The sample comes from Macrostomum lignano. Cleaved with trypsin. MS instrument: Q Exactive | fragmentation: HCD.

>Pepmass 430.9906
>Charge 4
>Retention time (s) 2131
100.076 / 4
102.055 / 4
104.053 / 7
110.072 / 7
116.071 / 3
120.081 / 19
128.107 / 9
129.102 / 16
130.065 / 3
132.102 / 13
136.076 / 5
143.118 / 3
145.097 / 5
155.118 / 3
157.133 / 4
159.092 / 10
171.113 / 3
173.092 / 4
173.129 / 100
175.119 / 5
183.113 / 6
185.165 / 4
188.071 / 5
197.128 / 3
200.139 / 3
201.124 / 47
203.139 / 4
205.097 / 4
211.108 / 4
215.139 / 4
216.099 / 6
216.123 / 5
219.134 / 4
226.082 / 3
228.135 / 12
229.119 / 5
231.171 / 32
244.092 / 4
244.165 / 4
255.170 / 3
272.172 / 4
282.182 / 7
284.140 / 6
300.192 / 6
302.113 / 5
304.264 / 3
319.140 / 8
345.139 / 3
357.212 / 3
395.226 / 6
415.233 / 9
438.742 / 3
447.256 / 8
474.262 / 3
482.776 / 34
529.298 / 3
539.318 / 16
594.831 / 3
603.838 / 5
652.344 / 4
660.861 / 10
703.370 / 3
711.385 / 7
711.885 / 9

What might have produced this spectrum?
SLVTNEIASHLRQPR
ID confidence: almost certain, 99%

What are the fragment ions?
173.129 a2; 201.124 b2; 482.776 y8^2; 539.318 y9^2; 660.861 y11^2; 711.885 y12^2 isotope; 447.256 y7^2; 110.072 imm H; 282.182 b3-H2O; 711.385 y12^2; 300.192 b3; 395.226 y6-NH3^2; 183.113 b2-H2O; 216.099 internal-TN; 603.838 y10^2; 175.119 y1; 102.055 imm E; 244.092 internal-NE; 652.344 y11-NH3^2; 272.172 y2; 438.742 y7-NH3^2; 474.262 y8-NH3^2; 345.139 internal-TNE; 594.831 y10-H2O^2; 226.082 internal-NE-H2O

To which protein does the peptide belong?
VWFD domain-containing protein (A0A1I8GGF5), residues 3887 to 3901 (shared; other genes: 1).